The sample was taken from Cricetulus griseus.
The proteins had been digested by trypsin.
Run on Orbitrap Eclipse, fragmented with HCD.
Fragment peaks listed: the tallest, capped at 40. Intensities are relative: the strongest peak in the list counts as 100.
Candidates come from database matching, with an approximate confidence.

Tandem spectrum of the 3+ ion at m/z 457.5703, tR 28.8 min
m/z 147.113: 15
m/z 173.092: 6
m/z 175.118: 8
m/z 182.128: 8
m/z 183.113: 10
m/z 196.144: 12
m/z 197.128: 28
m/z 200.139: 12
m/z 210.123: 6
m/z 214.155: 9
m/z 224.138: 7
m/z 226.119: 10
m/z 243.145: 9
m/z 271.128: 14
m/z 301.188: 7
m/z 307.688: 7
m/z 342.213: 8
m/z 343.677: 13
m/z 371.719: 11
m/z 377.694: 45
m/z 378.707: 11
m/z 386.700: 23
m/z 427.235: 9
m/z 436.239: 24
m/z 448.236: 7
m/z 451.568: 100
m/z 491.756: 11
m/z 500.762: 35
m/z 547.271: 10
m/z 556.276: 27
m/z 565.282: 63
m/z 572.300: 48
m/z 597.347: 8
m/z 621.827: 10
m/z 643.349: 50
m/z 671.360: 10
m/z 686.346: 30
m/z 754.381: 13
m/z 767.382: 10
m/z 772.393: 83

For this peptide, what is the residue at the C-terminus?
Arginine, written R.

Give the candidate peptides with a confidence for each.
QLEEEQSVRPR
Est. probability: 0.99

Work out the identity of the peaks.
y1	175.118
a2	214.155
b2-H2O	224.138
y5^2	307.688
y6^2	371.719
y7-H2O^2	427.235
y7^2	436.239
parent-H2O^3	451.568
y8-H2O^2	491.756
y8^2	500.762
y9-H2O^2	556.276
y9^2	565.282
y5-NH3	597.347
y10^2	621.827

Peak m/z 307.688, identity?
m/z 307.688 is assigned as y5^2, that is, the last 5 residues (SVRPR), charge 2+.

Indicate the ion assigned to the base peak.
It is parent-H2O^3 at m/z 451.568: the whole peptide after loss of water.

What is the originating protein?
G2/mitotic-specific cyclin-B1 (CCNB1, Q08301), residues 176 to 186 (not unique: other genes encoding it, 1).

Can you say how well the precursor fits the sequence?
Compared with the calculated m/z (457.5723), the error amounts to -4.3 ppm.